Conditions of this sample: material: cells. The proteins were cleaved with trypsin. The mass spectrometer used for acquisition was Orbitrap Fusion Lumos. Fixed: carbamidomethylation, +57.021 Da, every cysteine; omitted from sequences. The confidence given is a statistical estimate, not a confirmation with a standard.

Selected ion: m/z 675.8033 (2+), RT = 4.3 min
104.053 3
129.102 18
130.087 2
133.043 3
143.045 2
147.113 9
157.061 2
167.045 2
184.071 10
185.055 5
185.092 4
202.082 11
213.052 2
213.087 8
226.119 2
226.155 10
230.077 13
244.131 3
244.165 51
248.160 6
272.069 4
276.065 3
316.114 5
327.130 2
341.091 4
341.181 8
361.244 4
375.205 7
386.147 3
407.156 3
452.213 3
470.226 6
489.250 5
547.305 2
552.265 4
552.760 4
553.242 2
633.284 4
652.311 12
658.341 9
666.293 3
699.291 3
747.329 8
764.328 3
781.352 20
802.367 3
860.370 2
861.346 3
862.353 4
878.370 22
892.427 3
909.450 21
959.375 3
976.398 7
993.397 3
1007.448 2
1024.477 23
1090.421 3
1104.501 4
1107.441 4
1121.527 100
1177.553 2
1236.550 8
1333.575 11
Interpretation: NDPDKEYNMPK - 99%
Modified residues: none | Molecular formula: C57H87N15O21S | Calculated monoisotopic mass: 1349.5922 Da | Mass error: -0.1 ppm | Share of listed intensity explained: 77% | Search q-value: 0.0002 | Precursor neutral mass: 1349.592 Da | Residues the ladder does not order: none
Fragment matches: 1121.527 y9; 244.165 y2; 1024.477 y8; 909.450 y7; 781.352 y6; 129.102 y1-H2O; 230.077 b2; 652.311 y5; 202.082 a2; 226.155 y2-H2O; 147.113 y1; 213.087 int(DP); 1236.550 y10; 747.329 int(PDKEYN); 341.181 int(PDK); 976.398 b8; 375.205 y3; 470.226 int(PDKE); 489.250 y4; 633.284 int(PDKEY); 862.353 b7; 552.760 y9-NH3 2+; 552.265 y9-H2O 2+; 1107.441 b9; 185.092 int(DP-CO); 1104.501 y9-NH3; 104.053 Imm-M; 892.427 y7-NH3; 407.156 int(EYN); 764.328 y6-NH3; 1090.421 b9-NH3; 699.291 b6; 959.375 b8-NH3; 213.052 b2-NH3; 130.087 y1-NH3; 1007.448 y8-NH3; 327.130 b3